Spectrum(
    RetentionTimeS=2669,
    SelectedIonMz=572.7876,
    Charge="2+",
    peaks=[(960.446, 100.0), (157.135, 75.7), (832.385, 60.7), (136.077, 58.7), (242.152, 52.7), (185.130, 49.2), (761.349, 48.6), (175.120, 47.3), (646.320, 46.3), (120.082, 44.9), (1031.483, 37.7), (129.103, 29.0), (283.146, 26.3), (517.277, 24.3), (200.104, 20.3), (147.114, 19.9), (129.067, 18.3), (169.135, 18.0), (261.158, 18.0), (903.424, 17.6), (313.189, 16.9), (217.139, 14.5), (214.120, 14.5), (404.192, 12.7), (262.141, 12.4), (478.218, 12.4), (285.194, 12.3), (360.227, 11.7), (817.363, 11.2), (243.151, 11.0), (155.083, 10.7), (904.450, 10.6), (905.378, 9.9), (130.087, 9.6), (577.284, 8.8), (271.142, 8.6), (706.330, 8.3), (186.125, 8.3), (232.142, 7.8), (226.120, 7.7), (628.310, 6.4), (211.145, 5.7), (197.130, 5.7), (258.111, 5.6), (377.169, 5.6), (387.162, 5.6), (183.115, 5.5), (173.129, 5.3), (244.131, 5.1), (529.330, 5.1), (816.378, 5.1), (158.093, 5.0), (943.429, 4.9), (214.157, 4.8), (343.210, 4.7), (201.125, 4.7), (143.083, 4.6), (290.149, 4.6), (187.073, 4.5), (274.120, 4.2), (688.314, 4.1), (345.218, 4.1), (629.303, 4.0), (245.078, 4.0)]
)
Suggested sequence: LAGAADELNDR, probability 0.99
Monoisotopic mass: 1143.5520 Da
Mass error: +7.5 ppm
Backbone bonds with an ion: 10 of 10
Species: Bombyx mori
Precursor neutral mass: 1143.561 Da
Order not fixed by the main ion series: none
Fragment annotation: 129.07 (int(AG)); 143.08 (int(AA)); 157.14 (a2); 158.09 (y1-NH3); 175.12 (y1); 185.13 (b2); 187.07 (int(AD)); 200.10 (int(AGA)); 214.16 (a3); 242.15 (b3); 245.08 (int(DE)); 258.11 (int(AAD)); 271.14 (int(AGAA)); 285.19 (a4); 290.15 (y2); 313.19 (b4); 387.16 (y3-NH3); 404.19 (y3); 517.28 (y4); 628.31 (y5-H2O); 646.32 (y5); 761.35 (y6); 832.39 (y7); 903.42 (y8); 960.45 (y9); 1031.48 (y10)

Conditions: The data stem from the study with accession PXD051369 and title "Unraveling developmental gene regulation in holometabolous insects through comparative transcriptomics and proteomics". The biological material was derived from Bombyx mori. The peptides come from proteins digested with trypsin. Data were collected with HCD fragmentation on Orbitrap Exploris 480.